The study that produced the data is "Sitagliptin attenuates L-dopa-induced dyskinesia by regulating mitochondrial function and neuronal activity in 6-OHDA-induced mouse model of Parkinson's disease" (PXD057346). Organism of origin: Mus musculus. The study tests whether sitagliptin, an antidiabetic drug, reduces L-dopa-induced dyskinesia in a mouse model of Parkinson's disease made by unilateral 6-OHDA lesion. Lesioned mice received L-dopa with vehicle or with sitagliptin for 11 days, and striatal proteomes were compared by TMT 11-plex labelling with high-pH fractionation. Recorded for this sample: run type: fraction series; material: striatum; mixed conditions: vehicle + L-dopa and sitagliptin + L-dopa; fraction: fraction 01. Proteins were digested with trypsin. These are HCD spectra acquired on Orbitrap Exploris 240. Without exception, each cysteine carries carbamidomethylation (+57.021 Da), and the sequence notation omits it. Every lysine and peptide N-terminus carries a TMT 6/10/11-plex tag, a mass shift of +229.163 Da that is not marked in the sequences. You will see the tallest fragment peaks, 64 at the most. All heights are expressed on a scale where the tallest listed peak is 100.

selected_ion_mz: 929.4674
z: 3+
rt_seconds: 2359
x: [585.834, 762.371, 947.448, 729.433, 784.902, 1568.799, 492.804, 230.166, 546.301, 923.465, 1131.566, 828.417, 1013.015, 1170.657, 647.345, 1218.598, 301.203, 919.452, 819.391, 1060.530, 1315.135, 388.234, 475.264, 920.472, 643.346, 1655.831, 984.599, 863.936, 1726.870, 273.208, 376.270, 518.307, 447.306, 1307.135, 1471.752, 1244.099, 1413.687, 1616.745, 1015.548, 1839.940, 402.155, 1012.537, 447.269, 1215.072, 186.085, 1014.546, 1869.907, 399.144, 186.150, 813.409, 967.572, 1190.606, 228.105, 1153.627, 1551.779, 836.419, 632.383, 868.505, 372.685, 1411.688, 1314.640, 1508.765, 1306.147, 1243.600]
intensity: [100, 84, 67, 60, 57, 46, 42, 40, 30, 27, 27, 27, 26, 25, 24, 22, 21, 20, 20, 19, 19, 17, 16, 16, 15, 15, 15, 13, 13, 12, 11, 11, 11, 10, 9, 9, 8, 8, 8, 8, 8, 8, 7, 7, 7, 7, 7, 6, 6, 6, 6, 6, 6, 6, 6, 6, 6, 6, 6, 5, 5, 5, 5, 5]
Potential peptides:
#1 ASSATDGQLASPGEN[Deamidated]GEVRPGQAK (99%)
Mods: deamidation on N15
Mass error: -15.9 ppm
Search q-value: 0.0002
Protein: Protein kinase C epsilon type (Prkce, P16054)
Peaks accounted for: {"186.085": "internal-GQ", "230.166": "tag ion", "273.208": "a1", "301.203": "b1", "376.270": "y1", "388.234": "b2", "399.144": "internal-PGEN[Deamidated]", "402.155": "internal-TDGQ", "447.269": "a3", "447.306": "y2", "475.264": "b3", "492.804": "y7^2+", "518.307": "a4", "546.301": "b4", "585.834": "y9^2+", "632.383": "y4", "643.346": "y10^2+", "647.345": "b5", "729.433": "y5", "762.371": "b6", "784.902": "y13^2+", "819.391": "b7", "828.417": "y14^2+", "863.936": "y15^2+", "868.505": "y6-NH3", "919.452": "a8", "920.472": "y16^2+", "923.465": "parent-H2O^3+", "947.448": "b8", "967.572": "y7-NH3", "984.599": "y7", "1013.015": "y18^2+", "1060.530": "b9", "1131.566": "b10", "1153.627": "y9-NH3", "1170.657": "y9", "1190.606": "a11", "1218.598": "b11", "1243.600": "y23^2+", "1244.099": "y23^2+ isotope", "1471.752": "y12", "1551.779": "y13-NH3", "1568.799": "y13", "1616.745": "b15", "1655.831": "y14", "1726.870": "y15", "1839.940": "y16"}